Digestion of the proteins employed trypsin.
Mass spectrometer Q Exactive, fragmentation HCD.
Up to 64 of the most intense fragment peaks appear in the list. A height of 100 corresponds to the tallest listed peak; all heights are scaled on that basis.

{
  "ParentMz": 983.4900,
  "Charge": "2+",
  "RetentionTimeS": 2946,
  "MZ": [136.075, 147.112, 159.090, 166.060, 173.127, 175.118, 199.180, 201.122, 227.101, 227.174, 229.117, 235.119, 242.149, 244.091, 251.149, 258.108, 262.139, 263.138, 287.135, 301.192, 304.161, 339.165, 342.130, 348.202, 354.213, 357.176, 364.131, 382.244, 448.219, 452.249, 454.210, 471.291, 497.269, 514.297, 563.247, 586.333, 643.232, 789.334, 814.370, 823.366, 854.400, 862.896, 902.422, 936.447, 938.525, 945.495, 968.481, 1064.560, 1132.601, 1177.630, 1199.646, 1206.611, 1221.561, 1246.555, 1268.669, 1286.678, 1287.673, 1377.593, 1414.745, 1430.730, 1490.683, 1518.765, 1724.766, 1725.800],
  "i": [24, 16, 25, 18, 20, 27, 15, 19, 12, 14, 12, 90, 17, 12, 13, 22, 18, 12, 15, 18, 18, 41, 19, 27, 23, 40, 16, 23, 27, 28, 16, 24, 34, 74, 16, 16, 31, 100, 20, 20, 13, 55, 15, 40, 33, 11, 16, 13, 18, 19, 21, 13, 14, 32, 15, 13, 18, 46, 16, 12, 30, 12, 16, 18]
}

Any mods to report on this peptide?
None to report.

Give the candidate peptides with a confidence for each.
IKPHLMSQELPEDWDK - firm

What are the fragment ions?
147.112 y1, 262.139 y2, 448.219 y3, 563.247 y4, 789.334 y6, 902.422 y7, 1246.555 y10, 1377.593 y11, 1490.683 y12, 814.370 y13^2+, 1724.766 y14, 862.896 y14^2+, 1064.560 b9, 1177.630 b10, 1518.765 b13, 342.130 PED internal, 348.202 PHL internal, 643.232 PEDWD internal, 159.090 immonium W

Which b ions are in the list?
b9, b10 and b13.